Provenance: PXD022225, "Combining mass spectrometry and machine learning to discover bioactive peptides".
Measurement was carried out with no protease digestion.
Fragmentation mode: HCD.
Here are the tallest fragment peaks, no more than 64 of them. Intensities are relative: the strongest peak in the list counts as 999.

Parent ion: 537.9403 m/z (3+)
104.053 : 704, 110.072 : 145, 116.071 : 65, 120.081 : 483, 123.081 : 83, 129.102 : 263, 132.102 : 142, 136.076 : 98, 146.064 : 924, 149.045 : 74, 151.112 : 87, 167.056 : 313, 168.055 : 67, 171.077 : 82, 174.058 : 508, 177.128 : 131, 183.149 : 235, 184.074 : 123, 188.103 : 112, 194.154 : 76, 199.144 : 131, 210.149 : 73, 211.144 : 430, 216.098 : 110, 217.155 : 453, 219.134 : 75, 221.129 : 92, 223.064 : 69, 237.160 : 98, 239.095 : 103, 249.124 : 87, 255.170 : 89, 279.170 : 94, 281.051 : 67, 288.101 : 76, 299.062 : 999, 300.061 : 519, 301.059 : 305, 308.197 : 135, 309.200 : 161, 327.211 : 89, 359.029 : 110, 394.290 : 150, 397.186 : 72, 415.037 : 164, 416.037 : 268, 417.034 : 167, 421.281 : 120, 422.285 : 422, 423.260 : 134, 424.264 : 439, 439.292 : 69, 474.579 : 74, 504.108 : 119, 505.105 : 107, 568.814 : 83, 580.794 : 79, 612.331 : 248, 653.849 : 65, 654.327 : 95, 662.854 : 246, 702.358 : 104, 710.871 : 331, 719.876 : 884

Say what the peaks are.
a1	146.064
y12^2	719.876
immonium M	104.053
b1	174.058
immonium F	120.081
y12-H2O^2	710.871
y10^2	612.331
y11^2	662.854
immonium H	110.072
y1	132.102
y2	279.170
y9^2	568.814
b2	288.101
y11-H2O^2	653.849

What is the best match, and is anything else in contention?
[Acetyl]-MNTSFTRKSHTFL, 99%